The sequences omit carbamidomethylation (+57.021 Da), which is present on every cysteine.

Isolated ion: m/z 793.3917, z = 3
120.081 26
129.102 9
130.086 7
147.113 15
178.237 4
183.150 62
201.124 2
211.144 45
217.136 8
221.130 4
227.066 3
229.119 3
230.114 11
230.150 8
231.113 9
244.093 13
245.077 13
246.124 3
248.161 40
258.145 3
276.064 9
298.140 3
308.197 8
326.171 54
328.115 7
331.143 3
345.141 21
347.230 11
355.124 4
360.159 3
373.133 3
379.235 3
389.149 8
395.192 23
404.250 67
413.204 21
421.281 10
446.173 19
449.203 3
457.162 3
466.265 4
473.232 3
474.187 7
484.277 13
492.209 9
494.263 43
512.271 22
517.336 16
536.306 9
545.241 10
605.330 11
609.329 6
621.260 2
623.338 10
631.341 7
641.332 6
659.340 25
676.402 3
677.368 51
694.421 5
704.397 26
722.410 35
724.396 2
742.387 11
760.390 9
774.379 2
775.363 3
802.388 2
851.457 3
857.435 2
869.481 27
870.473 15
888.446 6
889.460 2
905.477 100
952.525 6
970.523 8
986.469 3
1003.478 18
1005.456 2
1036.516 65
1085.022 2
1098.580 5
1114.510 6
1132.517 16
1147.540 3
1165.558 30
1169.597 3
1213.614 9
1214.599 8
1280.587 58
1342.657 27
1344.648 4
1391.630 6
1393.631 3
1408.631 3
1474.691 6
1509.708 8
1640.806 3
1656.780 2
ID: PIPIDSVFTQDEMIDCIGVTK
ID confidence: confident
Close rivals: n/a
Modifications: only the fixed ones
Elemental formula: C104H168N24O35S2
Monoisotopic mass: 2377.1545 Da
Error: -0.5 ppm
Intensity explained: 79%
Bond coverage: 18 of 20
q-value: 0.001
Protein: 60S ribosomal protein L3 (LOC113506956, A0A7E5WYP5)
Protein positions: 204-224
Neutral mass: 2377.153 Da
Residues the ladder does not order: P1-I2, I14-D15
Ion assignments:
imm. F 120.081
y1-H2O 129.102
y1-NH3 130.086
y1 147.113
a2 183.150
internal VT 201.124
b2 211.144
internal DE-H2O 227.066
internal ID 229.119
internal TQ 230.114
y2-H2O 230.150
internal QD 244.093
internal DE 245.077
y2 248.161
internal GVT 258.145
internal DC 276.064
b3 308.197
internal PID 326.171
internal CIG 331.143
internal TQD 345.141
y3 347.230
internal QDE-H2O 355.124
internal MID 360.159
internal QDE 373.133
internal IDC 389.149
y4 404.250
internal PIDS 413.204
b4 421.281
internal DCIG 446.173
internal DSVF 449.203
internal TQDE 474.187
internal FTQD 492.209
internal PIDSV 512.271
y5 517.336
b5 536.306
b6-H2O 605.330
b6 623.338
internal PIDSVF 659.340
y6 677.368
b7-H2O 704.397
b7 722.410
y7-H2O 774.379
y7-NH3 775.363
b8-H2O 851.457
b8 869.481
y8-NH3 888.446
y8 905.477
b9-H2O 952.525
b9 970.523
y9 1036.516
b10 1098.580
y10-H2O 1147.540
y10 1165.558
b11 1213.614
y11 1280.587
b12 1342.657
y12-NH3 1391.630
y12 1408.631
y13 1509.708
y14 1656.780

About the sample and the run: The study covers Spodoptera frugiperda and Trichoplusia ni. The sample: strain: High Five; material: cells; extract: tryptic peptides, high pH reversed-phase prefractionated; method: MaxQuant Andromeda peak list, HCD FTMS. Protease for the digest: trypsin. Fragment peaks have been charge-reduced to 1+ wherever their charge could be determined.